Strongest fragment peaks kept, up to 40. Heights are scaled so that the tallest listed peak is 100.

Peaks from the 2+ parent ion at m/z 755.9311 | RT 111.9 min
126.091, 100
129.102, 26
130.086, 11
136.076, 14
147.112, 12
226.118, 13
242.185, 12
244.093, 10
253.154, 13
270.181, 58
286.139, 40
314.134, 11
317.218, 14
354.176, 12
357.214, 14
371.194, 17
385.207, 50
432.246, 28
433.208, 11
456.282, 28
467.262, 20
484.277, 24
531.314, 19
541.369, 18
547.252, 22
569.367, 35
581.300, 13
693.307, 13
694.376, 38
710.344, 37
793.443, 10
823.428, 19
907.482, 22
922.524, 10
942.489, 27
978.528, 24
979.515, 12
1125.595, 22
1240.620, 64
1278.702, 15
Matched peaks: 942.489 -> y(9) | 242.185 -> b(2) | 357.214 -> b(3) | 456.282 -> b(4) | 569.367 -> b(5) | 922.524 -> b(9) | 1278.702 -> b(12) | 541.369 -> a(5)
Call: IKDVIPQGAINELT
Confidence: likely
Precursor neutral mass: 1509.848 Da

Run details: Protease for the digest: trypsin. The instrument was Q Exactive Plus.